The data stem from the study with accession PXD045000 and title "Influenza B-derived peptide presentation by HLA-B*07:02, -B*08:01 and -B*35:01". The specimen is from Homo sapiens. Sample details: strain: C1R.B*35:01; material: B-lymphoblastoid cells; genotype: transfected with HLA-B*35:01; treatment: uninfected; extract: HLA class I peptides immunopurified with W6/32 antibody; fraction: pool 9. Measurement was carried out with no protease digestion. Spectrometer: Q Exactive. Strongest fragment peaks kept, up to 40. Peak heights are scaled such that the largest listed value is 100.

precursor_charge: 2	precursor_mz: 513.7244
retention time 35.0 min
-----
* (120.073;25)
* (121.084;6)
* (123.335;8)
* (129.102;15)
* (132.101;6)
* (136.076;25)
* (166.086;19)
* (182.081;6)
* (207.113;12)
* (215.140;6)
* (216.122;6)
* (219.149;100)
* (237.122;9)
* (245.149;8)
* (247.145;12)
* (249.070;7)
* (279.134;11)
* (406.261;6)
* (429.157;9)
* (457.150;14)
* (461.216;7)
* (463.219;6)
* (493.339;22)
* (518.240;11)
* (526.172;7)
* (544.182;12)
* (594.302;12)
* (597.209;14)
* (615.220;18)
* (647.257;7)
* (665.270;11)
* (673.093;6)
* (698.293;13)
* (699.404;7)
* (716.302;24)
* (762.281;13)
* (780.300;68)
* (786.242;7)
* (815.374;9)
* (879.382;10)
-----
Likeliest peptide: FVDM(+15.99)GHSAF [almost certain, 99%]
Modifications: oxidation on M4
Monoisotopic mass: 1025.4277 Da
Precursor error: +6.4 ppm
Explained intensity: 54%
Backbone bonds with an ion: 7 of 8
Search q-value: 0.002
Organism: Homo sapiens
Neutral mass: 1025.434 Da
Residues the ladder does not order: H6-S7
Annotation:
-----
* (120.073;25) [n/a]
* (121.084;6) [n/a]
* (123.335;8) [n/a]
* (129.102;15) [n/a]
* (132.101;6) [n/a]
* (136.076;25) [n/a]
* (166.086;19) [y1]
* (182.081;6) [n/a]
* (207.113;12) [n/a]
* (215.140;6) [n/a]
* (216.122;6) [n/a]
* (219.149;100) [a2]
* (237.122;9) [y2]
* (245.149;8) [n/a]
* (247.145;12) [b2]
* (249.070;7) [n/a]
* (279.134;11) [n/a]
* (406.261;6) [n/a]
* (429.157;9) [internal-M(+15.99)GHS]
* (457.150;14) [internal-DM(+15.99)GH]
* (461.216;7) [y4]
* (463.219;6) [n/a]
* (493.339;22) [n/a]
* (518.240;11) [y5]
* (526.172;7) [n/a]
* (544.182;12) [n/a]
* (594.302;12) [n/a]
* (597.209;14) [n/a]
* (615.220;18) [n/a]
* (647.257;7) [y6-H2O]
* (665.270;11) [y6]
* (673.093;6) [n/a]
* (698.293;13) [n/a]
* (699.404;7) [n/a]
* (716.302;24) [y7-CH4SO]
* (762.281;13) [y7-H2O]
* (780.300;68) [y7]
* (786.242;7) [n/a]
* (815.374;9) [y8-CH4SO]
* (879.382;10) [y8]
-----